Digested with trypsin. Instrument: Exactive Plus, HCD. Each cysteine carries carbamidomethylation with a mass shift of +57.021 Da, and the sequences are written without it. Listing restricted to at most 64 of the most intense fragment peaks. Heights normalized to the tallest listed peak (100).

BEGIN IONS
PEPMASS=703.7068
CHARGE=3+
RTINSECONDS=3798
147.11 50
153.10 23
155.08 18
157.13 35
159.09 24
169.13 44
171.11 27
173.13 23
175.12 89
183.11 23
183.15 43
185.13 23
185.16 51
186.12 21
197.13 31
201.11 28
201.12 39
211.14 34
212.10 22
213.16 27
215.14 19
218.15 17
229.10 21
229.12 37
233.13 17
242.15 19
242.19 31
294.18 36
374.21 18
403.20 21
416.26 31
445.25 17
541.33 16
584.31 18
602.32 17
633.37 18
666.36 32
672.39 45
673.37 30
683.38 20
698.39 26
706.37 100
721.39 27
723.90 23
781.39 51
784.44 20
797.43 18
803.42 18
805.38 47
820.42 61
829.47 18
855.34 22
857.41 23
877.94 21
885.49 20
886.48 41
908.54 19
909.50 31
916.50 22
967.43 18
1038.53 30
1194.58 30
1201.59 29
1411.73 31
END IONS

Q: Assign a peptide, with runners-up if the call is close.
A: LDLKPMPLYEKDGLAMFK
Probability correct: 99%

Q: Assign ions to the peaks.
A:
y1	147.11
a2	201.12
b2	229.12
internal-GLA	242.15
y2	294.18
internal-PLY	374.21
y6	666.36
b6	698.39
y12 2+	706.37
y7	781.39
y14 2+	820.42
y8	909.50
y9	1038.53
y10	1201.59
y12	1411.73